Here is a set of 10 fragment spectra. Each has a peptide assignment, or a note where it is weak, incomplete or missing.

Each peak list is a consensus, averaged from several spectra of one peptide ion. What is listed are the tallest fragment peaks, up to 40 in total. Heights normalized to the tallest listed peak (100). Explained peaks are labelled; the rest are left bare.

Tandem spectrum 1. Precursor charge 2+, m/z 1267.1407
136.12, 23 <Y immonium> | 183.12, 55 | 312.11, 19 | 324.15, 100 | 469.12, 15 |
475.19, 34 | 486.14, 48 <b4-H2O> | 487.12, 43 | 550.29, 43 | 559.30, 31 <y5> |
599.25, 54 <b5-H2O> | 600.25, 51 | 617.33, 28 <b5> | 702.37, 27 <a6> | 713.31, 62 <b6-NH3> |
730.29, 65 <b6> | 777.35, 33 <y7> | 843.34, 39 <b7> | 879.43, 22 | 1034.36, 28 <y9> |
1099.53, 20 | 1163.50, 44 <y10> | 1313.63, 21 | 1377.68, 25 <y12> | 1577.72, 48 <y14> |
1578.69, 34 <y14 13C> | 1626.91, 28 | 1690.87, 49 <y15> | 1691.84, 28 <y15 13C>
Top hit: ENYPLLIIAEDVEEQAM[+15.9949]ADLIK - good

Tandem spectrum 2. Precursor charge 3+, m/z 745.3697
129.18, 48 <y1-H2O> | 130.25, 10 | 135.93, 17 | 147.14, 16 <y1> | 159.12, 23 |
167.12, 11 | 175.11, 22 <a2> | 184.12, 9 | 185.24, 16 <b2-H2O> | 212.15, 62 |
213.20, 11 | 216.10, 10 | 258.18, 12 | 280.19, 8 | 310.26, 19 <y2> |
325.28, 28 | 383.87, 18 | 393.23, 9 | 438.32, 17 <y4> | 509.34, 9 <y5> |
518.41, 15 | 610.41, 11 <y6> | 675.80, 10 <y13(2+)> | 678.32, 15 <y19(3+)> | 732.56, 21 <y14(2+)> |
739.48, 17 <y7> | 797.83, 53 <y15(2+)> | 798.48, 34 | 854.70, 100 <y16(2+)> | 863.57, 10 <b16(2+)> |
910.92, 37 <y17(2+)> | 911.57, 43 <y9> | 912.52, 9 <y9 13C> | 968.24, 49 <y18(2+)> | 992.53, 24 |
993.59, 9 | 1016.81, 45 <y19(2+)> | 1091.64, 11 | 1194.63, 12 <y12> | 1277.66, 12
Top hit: AMPNILMLRPADGN[+0.9840]ETAGAYK - firm

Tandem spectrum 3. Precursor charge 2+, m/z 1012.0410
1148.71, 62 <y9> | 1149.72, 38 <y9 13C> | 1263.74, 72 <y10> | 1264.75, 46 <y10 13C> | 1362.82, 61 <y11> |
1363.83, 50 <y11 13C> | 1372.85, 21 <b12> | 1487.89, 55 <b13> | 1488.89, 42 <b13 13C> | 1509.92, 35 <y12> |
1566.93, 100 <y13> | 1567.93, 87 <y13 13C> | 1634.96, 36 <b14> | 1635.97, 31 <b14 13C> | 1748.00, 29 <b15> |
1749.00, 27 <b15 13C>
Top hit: EITLGFVDLLRDDFIEK - firm

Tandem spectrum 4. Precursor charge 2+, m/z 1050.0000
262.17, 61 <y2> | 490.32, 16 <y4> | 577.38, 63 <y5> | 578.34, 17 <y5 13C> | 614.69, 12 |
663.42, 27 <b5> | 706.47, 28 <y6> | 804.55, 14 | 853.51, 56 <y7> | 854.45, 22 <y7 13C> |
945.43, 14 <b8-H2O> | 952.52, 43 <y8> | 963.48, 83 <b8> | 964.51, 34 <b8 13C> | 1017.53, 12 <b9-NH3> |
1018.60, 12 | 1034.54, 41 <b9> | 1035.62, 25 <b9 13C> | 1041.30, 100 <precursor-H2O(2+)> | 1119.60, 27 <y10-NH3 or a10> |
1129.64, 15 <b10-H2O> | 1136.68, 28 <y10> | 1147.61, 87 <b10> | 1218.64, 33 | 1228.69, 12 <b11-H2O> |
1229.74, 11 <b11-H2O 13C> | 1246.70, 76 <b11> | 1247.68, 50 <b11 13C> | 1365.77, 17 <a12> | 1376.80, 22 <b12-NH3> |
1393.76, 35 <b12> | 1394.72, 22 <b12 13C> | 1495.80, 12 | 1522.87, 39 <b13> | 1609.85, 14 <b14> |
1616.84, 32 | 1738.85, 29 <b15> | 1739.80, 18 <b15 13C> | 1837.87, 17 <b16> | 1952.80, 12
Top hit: ERFTEQGDAIVFESEVDK - firm

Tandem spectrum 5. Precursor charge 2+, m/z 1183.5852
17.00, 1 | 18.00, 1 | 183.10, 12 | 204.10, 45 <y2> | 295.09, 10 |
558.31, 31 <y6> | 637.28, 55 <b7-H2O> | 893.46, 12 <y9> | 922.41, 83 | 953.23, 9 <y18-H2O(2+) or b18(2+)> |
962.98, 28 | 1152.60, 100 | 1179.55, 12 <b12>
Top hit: AGLSDPNRPIASFM[+15.9949]FMGPTGVGK - tentative or AGLSDPNRPIASFMFM[+15.9949]GPTGVGK - speculative
Too few site-determining ions to place the modification firmly.

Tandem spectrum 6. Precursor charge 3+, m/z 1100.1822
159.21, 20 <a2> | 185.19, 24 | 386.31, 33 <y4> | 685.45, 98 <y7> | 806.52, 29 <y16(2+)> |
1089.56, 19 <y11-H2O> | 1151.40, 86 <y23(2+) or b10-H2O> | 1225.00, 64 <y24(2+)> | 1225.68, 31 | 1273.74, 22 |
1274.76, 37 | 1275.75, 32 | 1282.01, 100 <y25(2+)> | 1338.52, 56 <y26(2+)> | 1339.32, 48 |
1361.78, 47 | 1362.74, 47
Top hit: DAYC[+57.0215]LLNFGDSITTDHISPAGN[+0.9840]IHPDSPAAK - tentative or DAYC[+57.0215]LLN[+0.9840]FGDSITTDHISPAGNIHPDSPAAK - speculative
Too few site-determining ions to place the modification firmly.

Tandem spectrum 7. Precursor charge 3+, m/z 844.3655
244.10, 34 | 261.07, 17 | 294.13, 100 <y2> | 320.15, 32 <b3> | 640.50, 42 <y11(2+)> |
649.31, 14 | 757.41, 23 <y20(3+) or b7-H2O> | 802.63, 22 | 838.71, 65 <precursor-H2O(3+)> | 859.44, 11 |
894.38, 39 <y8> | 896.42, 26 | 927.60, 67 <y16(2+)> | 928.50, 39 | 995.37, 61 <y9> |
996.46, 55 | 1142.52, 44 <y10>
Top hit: DFGDDKPM[+15.9949]GWSHFTAEGDVEFK - fair or DFGDDKPMGW[+15.9949]SHFTAEGDVEFK - speculative
Too few site-determining ions to place the modification firmly.

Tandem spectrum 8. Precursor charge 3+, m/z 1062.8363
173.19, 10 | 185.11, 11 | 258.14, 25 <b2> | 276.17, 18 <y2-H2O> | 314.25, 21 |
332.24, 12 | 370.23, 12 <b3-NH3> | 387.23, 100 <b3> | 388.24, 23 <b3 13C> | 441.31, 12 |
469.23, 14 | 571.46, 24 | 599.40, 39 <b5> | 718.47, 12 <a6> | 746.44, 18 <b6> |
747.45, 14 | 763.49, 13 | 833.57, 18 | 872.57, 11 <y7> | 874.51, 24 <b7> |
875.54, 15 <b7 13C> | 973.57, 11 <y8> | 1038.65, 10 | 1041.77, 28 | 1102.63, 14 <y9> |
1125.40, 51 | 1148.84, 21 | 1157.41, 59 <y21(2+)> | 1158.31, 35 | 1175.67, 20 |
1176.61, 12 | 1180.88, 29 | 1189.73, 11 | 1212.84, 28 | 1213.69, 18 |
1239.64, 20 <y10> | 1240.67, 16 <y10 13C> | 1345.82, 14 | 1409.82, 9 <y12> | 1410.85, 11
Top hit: C[+57.0215]PEVLFQPSFIGMEAAGIHETTYNSIM[+15.9949]K - good

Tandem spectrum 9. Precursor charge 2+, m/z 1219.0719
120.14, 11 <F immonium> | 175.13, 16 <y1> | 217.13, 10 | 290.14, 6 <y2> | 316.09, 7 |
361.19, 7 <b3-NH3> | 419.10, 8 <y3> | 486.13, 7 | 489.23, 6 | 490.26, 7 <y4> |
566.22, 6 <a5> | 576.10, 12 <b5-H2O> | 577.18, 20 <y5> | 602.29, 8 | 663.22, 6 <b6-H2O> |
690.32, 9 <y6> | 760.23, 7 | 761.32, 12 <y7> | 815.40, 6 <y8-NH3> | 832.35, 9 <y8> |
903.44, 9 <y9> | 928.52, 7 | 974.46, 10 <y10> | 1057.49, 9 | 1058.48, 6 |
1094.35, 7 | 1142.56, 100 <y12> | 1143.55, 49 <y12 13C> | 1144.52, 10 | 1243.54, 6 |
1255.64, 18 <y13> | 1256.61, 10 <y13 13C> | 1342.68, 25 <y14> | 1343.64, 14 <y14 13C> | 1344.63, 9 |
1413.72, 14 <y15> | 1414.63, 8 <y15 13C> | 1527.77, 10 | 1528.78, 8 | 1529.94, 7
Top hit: ETFDTSDLN[+0.9840]ASLPAAAAALSAEDR - firm

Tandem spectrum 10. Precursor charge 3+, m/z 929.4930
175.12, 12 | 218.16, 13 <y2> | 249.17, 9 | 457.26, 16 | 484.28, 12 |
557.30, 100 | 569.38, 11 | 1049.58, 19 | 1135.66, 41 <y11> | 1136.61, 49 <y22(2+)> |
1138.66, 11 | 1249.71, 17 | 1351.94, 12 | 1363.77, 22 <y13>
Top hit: AASEGVLLGMGNPLLDISAVVDDAFLAK - tentative

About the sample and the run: In terms of species, the sample is from Zea mays. Fragmentation mode: HCD. Fragment m/z values are accurate only to about 0.5.